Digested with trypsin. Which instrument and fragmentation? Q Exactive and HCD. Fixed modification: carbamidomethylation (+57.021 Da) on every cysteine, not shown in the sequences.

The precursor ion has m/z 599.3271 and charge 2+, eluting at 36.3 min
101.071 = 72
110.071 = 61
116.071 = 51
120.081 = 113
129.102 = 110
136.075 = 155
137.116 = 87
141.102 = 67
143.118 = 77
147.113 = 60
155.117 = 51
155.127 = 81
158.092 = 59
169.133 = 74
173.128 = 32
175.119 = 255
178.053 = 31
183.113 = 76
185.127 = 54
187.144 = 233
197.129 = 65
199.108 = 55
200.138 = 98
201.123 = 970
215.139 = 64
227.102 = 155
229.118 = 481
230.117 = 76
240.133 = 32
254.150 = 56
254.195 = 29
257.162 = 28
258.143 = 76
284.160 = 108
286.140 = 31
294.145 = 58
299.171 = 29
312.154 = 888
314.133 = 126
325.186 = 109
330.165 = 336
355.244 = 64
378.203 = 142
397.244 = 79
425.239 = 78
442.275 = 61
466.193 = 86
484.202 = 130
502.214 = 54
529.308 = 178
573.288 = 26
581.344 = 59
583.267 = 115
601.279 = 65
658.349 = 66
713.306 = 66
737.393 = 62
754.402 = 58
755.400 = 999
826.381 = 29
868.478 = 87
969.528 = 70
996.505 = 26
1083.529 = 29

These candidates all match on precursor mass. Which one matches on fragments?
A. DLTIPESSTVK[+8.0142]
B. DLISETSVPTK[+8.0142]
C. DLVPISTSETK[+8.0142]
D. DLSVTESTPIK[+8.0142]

Chosen: A (DLTIPESSTVK[+8.0142]). Count the b and y ions that match: 12 for A, 3 for B, 5 for C and 3 for D.

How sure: 0.99
Annotation:
| m/z | ion |
|---|---|
| 137.116 | y1-H2O |
| 155.127 | y1 |
| 187.144 | int LT-CO |
| 197.129 | int LT-H2O |
| 199.108 | int PE-CO |
| 201.123 | a2 |
| 215.139 | int LT |
| 227.102 | int PE |
| 229.118 | b2 |
| 254.195 | y2 |
| 312.154 | b3-H2O |
| 314.133 | int PES |
| 330.165 | b3 |
| 355.244 | y3 |
| 378.203 | y7 2+ |
| 425.239 | b4-H2O |
| 442.275 | y4 |
| 502.214 | int PESST |
| 529.308 | y5 |
| 601.279 | int PESSTV |
| 658.349 | y6 |
| 737.393 | y7-H2O |
| 755.400 | y7 |
| 868.478 | y8 |
| 969.528 | y9 |